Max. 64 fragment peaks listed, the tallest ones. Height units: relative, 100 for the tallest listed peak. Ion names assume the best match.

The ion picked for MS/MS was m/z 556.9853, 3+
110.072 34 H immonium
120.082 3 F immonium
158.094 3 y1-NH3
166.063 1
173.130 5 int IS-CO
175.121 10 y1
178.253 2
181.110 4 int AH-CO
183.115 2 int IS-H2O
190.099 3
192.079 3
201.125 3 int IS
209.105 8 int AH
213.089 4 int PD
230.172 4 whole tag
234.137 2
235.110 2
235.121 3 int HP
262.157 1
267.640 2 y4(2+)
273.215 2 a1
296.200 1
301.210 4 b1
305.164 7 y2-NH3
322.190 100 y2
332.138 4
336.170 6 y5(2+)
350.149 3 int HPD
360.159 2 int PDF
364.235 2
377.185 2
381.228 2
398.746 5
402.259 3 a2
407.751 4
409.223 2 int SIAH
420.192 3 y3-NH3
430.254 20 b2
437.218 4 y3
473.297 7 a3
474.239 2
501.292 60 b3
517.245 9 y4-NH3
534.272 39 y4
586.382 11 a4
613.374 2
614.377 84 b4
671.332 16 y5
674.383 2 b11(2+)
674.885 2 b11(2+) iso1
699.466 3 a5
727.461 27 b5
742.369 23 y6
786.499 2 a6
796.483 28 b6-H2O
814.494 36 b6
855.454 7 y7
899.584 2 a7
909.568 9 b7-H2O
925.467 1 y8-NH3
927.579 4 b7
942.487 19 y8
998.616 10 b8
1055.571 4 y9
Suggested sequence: [TMT6plex]-AEALISIAHPDFR (0.99)
Mods: a TMT 6/10/11-plex tag on the N-terminus
Calculated mass: 1667.9198 Da
Precursor error: +8.5 ppm
Share of listed intensity explained: 95%
Backbone bonds with an ion: 12 of 12
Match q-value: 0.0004
Protein match: Probable butyrate:acetyl-CoA coenzyme A-transferase (Dhaf_2858, B8FXG2)
Location: 414-426
Observed mass: 1667.934 Da

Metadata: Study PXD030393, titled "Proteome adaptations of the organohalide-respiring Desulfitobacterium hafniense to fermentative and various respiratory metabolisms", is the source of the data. Sample from Desulfitobacterium hafniense DCB-2. Sample conditions: strain: DCB-2; material: cells; extract: OFF-Gel peptide fraction; fraction: 04. Proteins were subjected to digestion with trypsin. Peptides were fragmented with HCD and the spectra were recorded on Orbitrap Fusion Lumos.